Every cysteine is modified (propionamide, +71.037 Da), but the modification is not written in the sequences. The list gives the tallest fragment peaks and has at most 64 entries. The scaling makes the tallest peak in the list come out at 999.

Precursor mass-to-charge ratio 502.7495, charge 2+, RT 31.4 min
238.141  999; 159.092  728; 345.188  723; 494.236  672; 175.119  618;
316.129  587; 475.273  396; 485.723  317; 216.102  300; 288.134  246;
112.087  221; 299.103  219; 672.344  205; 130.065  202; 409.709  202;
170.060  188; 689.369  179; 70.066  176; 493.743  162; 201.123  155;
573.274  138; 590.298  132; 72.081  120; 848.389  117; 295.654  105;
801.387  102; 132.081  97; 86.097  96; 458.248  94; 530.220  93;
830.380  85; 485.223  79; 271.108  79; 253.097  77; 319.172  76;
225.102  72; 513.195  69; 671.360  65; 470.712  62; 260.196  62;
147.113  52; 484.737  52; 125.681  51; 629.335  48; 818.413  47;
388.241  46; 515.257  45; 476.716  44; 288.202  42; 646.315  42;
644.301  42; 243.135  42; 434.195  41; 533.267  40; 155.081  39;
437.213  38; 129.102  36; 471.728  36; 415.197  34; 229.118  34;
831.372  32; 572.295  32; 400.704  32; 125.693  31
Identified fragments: [(72.081, "V immonium"), (112.087, "R-NH3 immonium"), (159.092, "W immonium"), (175.119, "y1+"), (201.123, "int. EV-CO"), (229.118, "int. EV"), (238.141, "y4++"), (288.134, "a2+"), (295.654, "y5++"), (316.129, "b2+"), (345.188, "y6++"), (388.241, "y3+"), (400.704, "y7-H2O++"), (409.709, "y7++"), (415.197, "b3+"), (458.248, "y4-NH3+"), (475.273, "y4+"), (493.743, "parent-H2O++"), (494.236, "parent-NH3++"), (530.220, "b4+"), (572.295, "y5-H2O+"), (573.274, "y5-NH3+"), (590.298, "y5+"), (671.360, "y6-H2O+"), (672.344, "y6-NH3+"), (689.369, "y6+"), (801.387, "y7-NH3+"), (818.413, "y7+"), (830.380, "b7+")]
Likeliest peptide: WEVDSGRR
Confidence in the match: almost certain, 99%
Modified residues: none | Elemental formula: C42H65N15O14 | Theoretical neutral mass: 1003.4835 Da | Precursor mass error: +0.9 ppm | Share of listed intensity explained: 70% | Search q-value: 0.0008 | From protein: Medium-chain specific acyl-CoA dehydrogenase, mitochondrial (ACADM, Q3SZB4) | Species: Bos taurus | Neutral mass: 1003.484 Da | Cleavage: one end was not made by the enzyme | Residues whose order the peaks leave open: G6-R7

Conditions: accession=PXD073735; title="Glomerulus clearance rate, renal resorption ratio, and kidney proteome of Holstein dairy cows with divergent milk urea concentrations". Sample source (organism): Bos taurus. The sample: strain: German Holstein; material: kidney cortex and medulla; medium: total mixed ration, 15% crude protein. Peptides were generated by digestion with trypsin. Measured on Q Exactive HF.